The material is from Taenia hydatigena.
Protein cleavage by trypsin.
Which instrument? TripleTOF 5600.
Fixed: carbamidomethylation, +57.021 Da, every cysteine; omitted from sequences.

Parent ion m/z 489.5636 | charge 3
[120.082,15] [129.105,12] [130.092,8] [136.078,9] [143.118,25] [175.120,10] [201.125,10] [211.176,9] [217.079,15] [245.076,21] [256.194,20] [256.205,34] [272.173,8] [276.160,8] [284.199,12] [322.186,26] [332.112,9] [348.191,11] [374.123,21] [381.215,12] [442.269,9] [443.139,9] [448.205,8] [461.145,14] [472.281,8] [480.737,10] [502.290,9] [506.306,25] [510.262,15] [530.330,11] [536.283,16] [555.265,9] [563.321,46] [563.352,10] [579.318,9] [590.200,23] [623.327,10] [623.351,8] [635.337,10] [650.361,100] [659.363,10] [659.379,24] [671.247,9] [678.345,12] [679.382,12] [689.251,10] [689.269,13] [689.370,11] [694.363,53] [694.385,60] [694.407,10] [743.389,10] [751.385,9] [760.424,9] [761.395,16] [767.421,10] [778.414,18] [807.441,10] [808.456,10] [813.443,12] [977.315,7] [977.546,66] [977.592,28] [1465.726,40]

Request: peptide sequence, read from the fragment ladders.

Precursor neutral mass is 1465.669 Da (m/z 489.5636, charge state 3+).

Here is the y series, read from the C-terminus and starting from water plus a proton (19.018):
y1 175.120: +156.102 = R
y2 322.186: +147.066 = F
y4 506.306: +184.120 = a gap that could be A + L/I
y5 563.321: +57.015 = G
y6 650.361: +87.040 = S
y7 778.414: +128.053 = Q
MH+ - last y ion: 688.26 = an unassigned stretch

b series | from N-terminus | start H+ (1.007):
b2 217.079: +216.072 = a gap that could be D + T, or E + S
b3 332.112: +115.033 = D
b4 461.145: +129.033 = E
b5 590.200: +129.055 = E
b6 689.269: +99.069 = V

What the steps support is [gap 216.072]DEEVQSG[gap 184.120]FR; they leave the rest open.

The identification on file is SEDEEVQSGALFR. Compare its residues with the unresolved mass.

SE accounts for the 216.072 gap (calc. 216.075).
AL accounts for the 184.120 gap (calc. 184.121).
The whole peptide comes to 1465.669 Da, against 1465.669 measured.

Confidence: almost certain
Annotated peaks: 650.36 = y6, 563.32 = y5, 322.19 = y2, 506.31 = y4, 590.20 = b5, 778.41 = y7, 761.40 = y7-NH3, 120.08 = immonium F, 217.08 = b2, 461.15 = b4, 689.27 = b6, 175.12 = y1, 443.14 = b4-H2O, 671.25 = b6-H2O, 332.11 = b3, 760.42 = y7-H2O